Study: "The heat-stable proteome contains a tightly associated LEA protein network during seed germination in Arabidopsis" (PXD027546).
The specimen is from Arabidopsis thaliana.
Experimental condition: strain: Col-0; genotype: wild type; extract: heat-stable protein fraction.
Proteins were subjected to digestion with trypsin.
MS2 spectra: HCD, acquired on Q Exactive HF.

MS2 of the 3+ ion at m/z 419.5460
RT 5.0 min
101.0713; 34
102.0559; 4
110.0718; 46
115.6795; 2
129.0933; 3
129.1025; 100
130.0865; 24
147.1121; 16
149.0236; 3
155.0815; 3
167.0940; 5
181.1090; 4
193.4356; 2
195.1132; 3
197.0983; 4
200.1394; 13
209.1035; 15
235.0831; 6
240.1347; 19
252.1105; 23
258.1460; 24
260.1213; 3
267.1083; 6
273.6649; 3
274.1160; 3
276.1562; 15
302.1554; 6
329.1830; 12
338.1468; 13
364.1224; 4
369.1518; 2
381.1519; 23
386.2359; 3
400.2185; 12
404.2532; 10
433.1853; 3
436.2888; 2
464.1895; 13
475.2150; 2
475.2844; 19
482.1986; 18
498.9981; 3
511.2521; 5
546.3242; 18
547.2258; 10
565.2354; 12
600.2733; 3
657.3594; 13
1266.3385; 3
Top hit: [Carbamyl]-AHETTQAAKEK
Conf.: probable
Mods: carbamylation on the N-terminus
Chemical formula: C51H85N17O20
Share of listed intensity explained: 78%
Precursor neutral mass: 1255.616 Da
Peak identities: y1+ 147.11 | y2+ 276.16 | y3+ 404.25 | y4+ 475.28 | y5+ 546.32 | y5++ 273.66 | b2+ 252.11 | b3+ 381.15 | b4+ 482.20 | y1-H2O+ 129.10 | y1-NH3+ 130.09 | y2-H2O+ 258.15 | y3-H2O+ 386.24 | y6-NH3+ 657.36 | y6-NH3++ 329.18 | b4-H2O+ 464.19 | b5-H2O+ 565.24 | internal AK 200.14 | internal HE 267.11 | internal AAKE 400.22 | imm(Q) 101.07 | imm(E) 102.06 | imm(H) 110.07